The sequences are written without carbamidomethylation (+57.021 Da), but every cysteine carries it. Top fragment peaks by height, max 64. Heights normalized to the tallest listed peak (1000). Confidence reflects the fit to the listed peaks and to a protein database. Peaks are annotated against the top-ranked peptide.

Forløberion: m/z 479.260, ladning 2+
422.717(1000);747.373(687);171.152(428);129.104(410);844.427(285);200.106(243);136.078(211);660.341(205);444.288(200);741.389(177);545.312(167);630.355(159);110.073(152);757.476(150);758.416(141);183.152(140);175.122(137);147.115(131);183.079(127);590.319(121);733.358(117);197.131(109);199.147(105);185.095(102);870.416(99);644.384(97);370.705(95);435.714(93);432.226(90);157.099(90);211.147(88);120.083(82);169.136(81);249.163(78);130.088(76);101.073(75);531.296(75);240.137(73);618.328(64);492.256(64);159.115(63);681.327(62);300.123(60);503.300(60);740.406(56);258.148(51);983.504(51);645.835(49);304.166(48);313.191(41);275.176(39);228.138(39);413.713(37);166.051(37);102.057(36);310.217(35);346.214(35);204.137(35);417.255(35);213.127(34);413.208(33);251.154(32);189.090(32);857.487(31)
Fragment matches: 101.073: imm Q | 102.057: imm E | 175.122: y1 | 183.152: a2 | 211.147: b2 | 300.123: int(PSD) | 304.166: y2 | 413.208: b4 | 413.713: y7-H2O 2+ | 422.717: y7 2+ | 432.226: y3 | 545.312: y4 | 660.341: y5 | 747.373: y6 | 844.427: y7
First choice: LPSDIQER (prob. 99%)
Mods: none | Chemical formula: C40H68N12O15 | Intensity explained: 38% | Cleavages seen: 7 of 7 | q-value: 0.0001 | Organism: Carnobacterium maltaromaticum | Precursor neutral mass: 956.505 Da

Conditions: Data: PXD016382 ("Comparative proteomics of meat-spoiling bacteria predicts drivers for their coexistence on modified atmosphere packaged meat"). Experimental condition: material: bacterial cells; medium: meat simulation medium; time: exponential growth phase. The proteins were cleaved with trypsin. Fragment spectra were generated by HCD and measured on Q Exactive HF-X.